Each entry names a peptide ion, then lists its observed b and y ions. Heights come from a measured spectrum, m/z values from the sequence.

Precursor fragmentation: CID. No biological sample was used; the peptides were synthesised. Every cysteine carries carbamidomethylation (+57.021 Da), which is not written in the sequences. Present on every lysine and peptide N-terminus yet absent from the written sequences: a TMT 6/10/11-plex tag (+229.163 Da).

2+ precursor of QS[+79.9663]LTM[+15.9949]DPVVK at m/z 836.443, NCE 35
358.2288	4	b1
376.2757	15	y1
475.3441	5	y2
525.2272	2	b2
638.3112	1	b3
671.4653	100	y4
739.3589	3	b4
886.3943	2	b5
933.5276	3	y6
1001.4212	45	b6
1034.5753	8	y7
1147.6594	7	y8
1197.5424	2	b8
1296.6108	7	b9

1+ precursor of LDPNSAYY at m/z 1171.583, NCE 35
343.2543	4	b1
458.2812	100	b2
555.3340	5	b3
669.3769	8	b4
714.3093	8	y6
756.4089	16	b5
827.4460	42	b6
829.3363	4	y7
990.5094	85	b7

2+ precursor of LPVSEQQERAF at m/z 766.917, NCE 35
343.2543	30	b1
393.2245	6	y3
440.3070	1	b2
522.2671	1	y4
539.3754	6	b3
595.7936	4	y10 2+
626.4075	3	b4
648.8591	20	b9 2+
650.3256	2	y5
684.3777	9	b10 2+
755.4501	7	b5
778.3842	8	y6
883.5087	4	b6
907.4268	3	y7
994.4589	10	y8
1011.5672	4	b7
1093.5272	2	y9
1140.6099	7	b8
1190.5801	100	y10

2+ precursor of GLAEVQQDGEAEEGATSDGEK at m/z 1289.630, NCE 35
376.2757	5	y1
400.2757	5	b2
471.3128	6	b3
505.3183	1	y2
562.3398	49	y3
600.3555	21	b4
677.3668	3	y4
699.4238	16	b5
764.3987	7	y5
827.4824	10	b6
865.4465	10	y6
936.4836	3	y7
955.5410	11	b7
993.5050	23	y8
1054.4769	1	y18 2+
1070.5680	100	b8
1122.5476	17	y9
1127.5895	3	b9
1251.5902	9	y10
1256.6320	24	b10
1322.6273	16	y11
1327.6691	10	b11
1451.6699	2	y12
1456.7117	16	b12
1508.6914	87	y13
1585.7543	23	b13
1623.7183	10	y14
1642.7758	4	b14
1713.8129	9	b15
1751.7769	4	y15
1814.8606	5	b16
1879.8354	5	y16
1901.8926	1	b17
1978.9039	7	y17

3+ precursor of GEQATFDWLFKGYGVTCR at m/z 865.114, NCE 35
416.2343	4	b2
436.1973	2	y3
535.2657	1	y4
544.2928	5	b3
585.3185	7	y8 2+
592.2872	6	y5
615.3300	5	b4
658.8528	8	y9 2+
715.3948	7	y10 2+
716.3776	8	b5
755.3505	5	y6
808.4344	100	y11 2+
812.3719	25	y7
891.4850	16	b11 2+
919.9957	7	b12 2+
939.4821	4	y13 2+
978.4730	44	b7
990.0060	4	y14 2+
1001.5273	10	b13 2+
1025.5245	5	y15 2+
1030.0381	7	b14 2+
1079.5723	7	b15 2+
1089.5538	5	y16 2+
1130.0962	2	b16 2+
1154.0751	4	y17 2+
1164.5522	4	b8
1169.6299	3	y8
1210.1115	7	b17 2+
1277.6364	3	b9
1316.6982	4	y9
1424.7048	2	b10
1429.7823	2	y10
1615.8617	2	y11

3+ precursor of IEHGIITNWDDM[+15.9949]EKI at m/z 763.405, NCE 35
305.1815	9	b3 2+
333.6923	33	b4 2+
343.2543	7	b1
390.2343	51	b5 2+
440.7360	2	y5 2+
446.7763	49	b6 2+
472.2969	23	b2
489.3598	49	y2
497.3002	21	b7 2+
498.2495	5	y6 2+
554.3217	88	b8 2+
591.2891	26	y7 2+
609.3558	33	b3
618.4024	42	y3
647.3613	100	b9 2+
648.3106	33	y8 2+
666.3773	30	b4
698.8344	21	y9 2+
704.8748	79	b10 2+
755.3765	2	y10 2+
765.4378	2	y4
779.4613	42	b5
835.9059	35	b12 2+
840.4293	5	y12 2+
880.4647	56	y5
892.5453	60	b6
900.4272	63	b13 2+
908.9587	5	y13 2+
993.5930	12	b7
995.4917	100	y6
1107.6360	21	b8
1181.5710	40	y7
1293.7153	2	b9
1295.6139	21	y8
1396.6616	19	y9
1509.7456	2	y10

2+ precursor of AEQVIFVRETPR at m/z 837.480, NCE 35
301.2073	22	b1
373.2194	33	y3
430.2499	67	b2
502.2620	22	y4
558.3085	56	b3
558.8298	11	y9 2+
586.8531	11	b8 2+
622.8591	89	y10 2+
651.3744	22	b9 2+
657.3769	67	b4
658.3631	22	y5
687.3804	33	y11 2+
701.8983	33	b10 2+
750.4246	67	b11 2+
757.4315	33	y6
770.4610	67	b5
904.4999	22	y7
917.5294	56	b6
1016.5978	33	b7
1017.5840	22	y8
1116.6523	11	y9
1172.6989	33	b8
1244.7109	22	y10
1301.7415	100	b9
1373.7535	11	y11
1402.7892	33	b10
1499.8419	22	b11